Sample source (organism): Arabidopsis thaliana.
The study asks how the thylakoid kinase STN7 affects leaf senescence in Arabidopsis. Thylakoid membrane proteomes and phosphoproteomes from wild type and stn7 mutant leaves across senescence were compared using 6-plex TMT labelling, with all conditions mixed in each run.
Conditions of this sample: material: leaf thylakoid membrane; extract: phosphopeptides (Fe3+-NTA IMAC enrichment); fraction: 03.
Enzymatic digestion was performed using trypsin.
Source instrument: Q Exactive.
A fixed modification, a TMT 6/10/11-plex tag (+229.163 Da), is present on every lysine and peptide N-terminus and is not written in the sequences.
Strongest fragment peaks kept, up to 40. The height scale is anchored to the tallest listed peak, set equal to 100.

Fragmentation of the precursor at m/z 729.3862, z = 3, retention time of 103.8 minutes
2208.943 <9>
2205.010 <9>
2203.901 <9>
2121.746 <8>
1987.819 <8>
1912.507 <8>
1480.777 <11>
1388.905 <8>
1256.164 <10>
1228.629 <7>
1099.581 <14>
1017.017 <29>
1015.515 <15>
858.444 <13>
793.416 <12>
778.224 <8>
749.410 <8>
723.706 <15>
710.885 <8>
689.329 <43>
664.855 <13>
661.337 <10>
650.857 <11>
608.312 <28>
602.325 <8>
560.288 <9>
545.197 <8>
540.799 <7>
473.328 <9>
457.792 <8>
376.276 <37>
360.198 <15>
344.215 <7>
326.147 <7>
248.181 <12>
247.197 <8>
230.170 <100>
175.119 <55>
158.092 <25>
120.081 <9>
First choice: NSEELREGAIQQLENAR
Reliability: very high, 99%
Alternatives: none found
Molecular formula: C87[13C]4H153N28[15N]O33
Theoretical neutral mass: 2185.1290 Da
Error: +3.5 ppm
Explained intensity: 60%
Backbone bonds with an ion: 10 of 16
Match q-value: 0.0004
Source protein: ATP synthase subunit b, chloroplastic (atpF, P56759)
Protein positions: 66-82
Species: Arabidopsis thaliana
Observed mass: 2185.137 Da
Explained peaks: 158.092: y1-17 | 175.119: y1 | 230.170: cleaved tag | 344.215: b1 | 360.198: y3 | 560.288: b3 | 602.325: y5 | 608.312: b9^2 | 661.337: a4 | 664.855: b10^2 | 689.329: b4 | 723.706: precursor-17^3 | 749.410: y13^2 | 858.444: y7 | 1099.581: y10 | 1228.629: y11 | 1480.777: y13-17